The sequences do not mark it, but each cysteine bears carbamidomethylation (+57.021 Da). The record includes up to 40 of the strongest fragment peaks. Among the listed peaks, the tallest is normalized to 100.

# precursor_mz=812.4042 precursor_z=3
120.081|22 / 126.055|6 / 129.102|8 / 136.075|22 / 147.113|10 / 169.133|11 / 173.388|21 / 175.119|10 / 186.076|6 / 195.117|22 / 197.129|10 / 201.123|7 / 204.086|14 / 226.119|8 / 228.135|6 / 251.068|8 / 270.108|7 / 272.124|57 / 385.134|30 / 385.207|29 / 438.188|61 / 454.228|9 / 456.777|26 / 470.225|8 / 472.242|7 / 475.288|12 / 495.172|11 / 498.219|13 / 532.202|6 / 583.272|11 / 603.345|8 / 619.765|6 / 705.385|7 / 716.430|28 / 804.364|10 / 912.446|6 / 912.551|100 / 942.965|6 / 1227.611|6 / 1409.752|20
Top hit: (carb)-DLLSEYDFPGDDIPVIQGSALK - weak
Precursor neutral mass: 2434.191 Da
Peak assignments:
mz,ion
120.08,imm(F)
129.10,y1-H2O
136.08,imm(Y)
147.11,y1
169.13,internal-PV-CO
197.13,internal-PV
201.12,y4-NH3++
270.11,internal-PGD
272.12,b2
385.13,internal-PGDD
385.21,b3
454.23,b4-H2O
456.78,y9++
472.24,b4
475.29,y5
495.17,internal-SEYD
498.22,internal-PGDDI
583.27,b5-H2O
603.35,y6
705.39,y14++
716.43,y7
912.55,y9
1409.75,y14

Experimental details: The sample: organism: human gut microbiota; material: fecal microbes (stool). Peptides were generated by digestion with trypsin. Instrument: Orbitrap Fusion (fragmentation by HCD).